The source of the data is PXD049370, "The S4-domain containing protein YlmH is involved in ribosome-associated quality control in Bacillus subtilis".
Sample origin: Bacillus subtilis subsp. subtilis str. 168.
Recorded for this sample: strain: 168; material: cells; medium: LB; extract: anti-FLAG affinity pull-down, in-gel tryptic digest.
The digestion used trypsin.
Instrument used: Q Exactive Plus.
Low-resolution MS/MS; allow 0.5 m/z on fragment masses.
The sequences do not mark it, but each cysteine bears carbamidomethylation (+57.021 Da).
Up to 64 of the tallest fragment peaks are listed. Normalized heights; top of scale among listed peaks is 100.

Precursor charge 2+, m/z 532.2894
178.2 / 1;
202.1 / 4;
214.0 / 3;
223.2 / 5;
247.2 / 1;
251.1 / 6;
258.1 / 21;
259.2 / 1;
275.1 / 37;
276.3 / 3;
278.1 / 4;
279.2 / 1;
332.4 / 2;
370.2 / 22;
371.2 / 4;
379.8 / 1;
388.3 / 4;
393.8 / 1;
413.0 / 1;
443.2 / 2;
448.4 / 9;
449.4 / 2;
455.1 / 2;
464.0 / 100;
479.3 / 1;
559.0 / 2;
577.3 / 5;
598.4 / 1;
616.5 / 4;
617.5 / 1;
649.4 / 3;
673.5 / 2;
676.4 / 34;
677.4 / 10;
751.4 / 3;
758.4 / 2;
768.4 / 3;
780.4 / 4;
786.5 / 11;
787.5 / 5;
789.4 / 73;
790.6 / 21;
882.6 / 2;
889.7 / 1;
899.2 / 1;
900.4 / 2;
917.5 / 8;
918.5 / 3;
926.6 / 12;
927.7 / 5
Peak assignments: 278.1 = y(2) +MK; 448.4 = y(4) +GL; 577.3 = y(5) +E; 676.4 = y(6) +V; 789.4 = y(7) +I; 926.6 = y(8) +H; 464.0 = y(8) 2+; 275.1 = b(2) +HH; 388.3 = b(3) +I; 616.5 = b(5) +VE; 786.5 = b(7) +GL; 917.5 = b(8) +M; 258.1 = b(2)-NH3; 370.2 = b(3)-H2O; 768.4 = b(7)-H2O; 449.4 = y(4) isotope; 617.5 = b(5) isotope; 677.4 = y(6) isotope; 787.5 = b(7) isotope; 790.6 = y(7) isotope; 918.5 = b(8) isotope; 927.7 = y(8) isotope
Peptide: HHIVEGLMK (0.99)
Molecular formula: C47H78N14O12S; Precursor error: -0.2 ppm; Share of listed intensity explained: 86%; Cleavages seen: 7 of 8; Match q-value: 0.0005; From protein: DNA topoisomerase 4 subunit A (parC, Q45066); Location: 375-383; Protein's organism: Bacillus subtilis; Order not shown by the fragments: G6-L7